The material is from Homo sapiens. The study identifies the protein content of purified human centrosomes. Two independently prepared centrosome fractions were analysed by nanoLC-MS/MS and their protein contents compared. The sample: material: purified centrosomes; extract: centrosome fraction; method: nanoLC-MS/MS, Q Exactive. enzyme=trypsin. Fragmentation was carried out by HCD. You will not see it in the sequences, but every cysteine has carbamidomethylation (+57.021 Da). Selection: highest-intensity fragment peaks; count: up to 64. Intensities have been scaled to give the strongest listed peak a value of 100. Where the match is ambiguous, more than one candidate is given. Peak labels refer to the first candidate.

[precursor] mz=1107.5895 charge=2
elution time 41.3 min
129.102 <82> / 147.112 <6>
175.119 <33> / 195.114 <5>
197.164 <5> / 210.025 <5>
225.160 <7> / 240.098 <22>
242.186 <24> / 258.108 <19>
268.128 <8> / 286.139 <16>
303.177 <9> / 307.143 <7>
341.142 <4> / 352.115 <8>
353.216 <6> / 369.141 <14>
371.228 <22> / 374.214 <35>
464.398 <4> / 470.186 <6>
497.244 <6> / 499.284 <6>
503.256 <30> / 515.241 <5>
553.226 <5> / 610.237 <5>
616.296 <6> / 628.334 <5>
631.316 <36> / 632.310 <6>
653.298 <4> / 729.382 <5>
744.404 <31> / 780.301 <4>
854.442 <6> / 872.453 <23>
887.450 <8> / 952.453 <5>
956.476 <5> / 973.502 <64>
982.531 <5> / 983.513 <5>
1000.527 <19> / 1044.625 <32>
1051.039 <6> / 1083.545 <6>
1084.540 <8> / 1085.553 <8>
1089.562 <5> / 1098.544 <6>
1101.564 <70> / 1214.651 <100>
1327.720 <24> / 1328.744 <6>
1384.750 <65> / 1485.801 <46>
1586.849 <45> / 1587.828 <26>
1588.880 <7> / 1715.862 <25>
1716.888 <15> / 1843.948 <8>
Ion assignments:
y1+ +R	175.119
y2+ +Q	303.177
y3+ +A	374.214
y4+ +E	503.256
y5+ +Q	631.316
y6+ +L	744.404
y7+ +Q	872.453
y8+ +T	973.502
y9+ +Q	1101.564
y10+ +L	1214.651
y11+ +I	1327.720
y12+ +G	1384.750
y13+ +T	1485.801
y14+ +T	1586.849
y15+ +E	1715.862
y16+ +Q	1843.948
y18++ +KE	1051.039
b2+ +LK	242.186
b3+ +E	371.228
b4+ +Q	499.284
b5+ +E	628.334
b6+ +T	729.382
b8+ +TG	887.450
b9+ +I	1000.527
y7-H2O+	854.442
y8-NH3+	956.476
y9-H2O+	1083.545
y9-NH3+	1084.540
b2-NH3+	225.160
b3-H2O+	353.216
b9-H2O+	982.531
b9-NH3+	983.513
EQ-H2O internal	240.098
EQ internal	258.108
y9-NH3+ iso1	1085.553
Ranking:
  LKEQETTGILQTQLQEAQR - 0.99
Formula: C93H160N28O34 | Theoretical neutral mass: 2213.1652 Da | Precursor mass error: -0.3 ppm | Matched intensity: 73% | Cleavages seen: 18 of 18 | Protein's organism: Homo sapiens | Residues the ladder does not order: none